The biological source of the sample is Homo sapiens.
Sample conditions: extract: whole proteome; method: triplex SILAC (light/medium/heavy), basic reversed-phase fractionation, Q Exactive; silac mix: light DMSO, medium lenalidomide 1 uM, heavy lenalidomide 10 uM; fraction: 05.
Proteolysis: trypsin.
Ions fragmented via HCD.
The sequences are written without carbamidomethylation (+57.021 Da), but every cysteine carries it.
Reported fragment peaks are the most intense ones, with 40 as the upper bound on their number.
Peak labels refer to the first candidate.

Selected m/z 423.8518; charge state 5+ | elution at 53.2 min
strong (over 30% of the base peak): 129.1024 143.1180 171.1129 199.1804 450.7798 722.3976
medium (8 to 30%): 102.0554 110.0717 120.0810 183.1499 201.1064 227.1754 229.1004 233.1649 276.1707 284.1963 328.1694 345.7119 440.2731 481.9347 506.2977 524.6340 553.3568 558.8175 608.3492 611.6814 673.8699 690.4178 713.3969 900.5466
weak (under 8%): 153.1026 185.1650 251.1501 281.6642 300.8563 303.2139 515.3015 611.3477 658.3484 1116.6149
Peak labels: y1-H2O+ (129.1024), a2+ (143.1180), y12++ (722.3976), b2+ (171.1129), int(IL-CO) (199.1804), imm. F (120.0810), y5++ (345.7119), y9++ (558.8175), b8+ (900.5466), int(FK) (276.1707), y3+ (440.2731), y4+ (553.3568), y5+ (690.4178), int(PM) (229.1004), imm. H (110.0717), b11++ (608.3492), y12+++ (481.9347), imm. E (102.0554), int(IL) (227.1754), b3+ (284.1963), y13+++ (524.6340), int(PM-CO) (201.1064), int(PMV) (328.1694), y8-H2O++ (506.2977), y15+++ isotope (611.6814), y12-H2O++ (713.3969), y11++ (673.8699), y7+++ (300.8563), y2+ (303.2139), int(IH) (251.1501), b2-H2O+ (153.1026), y15+++ (611.3477), y8++ (515.3015)
First choice: AVILFKPMVSEPIHIHRK
Match probability: 0.99
Modifications: none | Calculated mass: 2114.2187 Da | Intensity explained: 87% | Precursor neutral mass: 2114.223 Da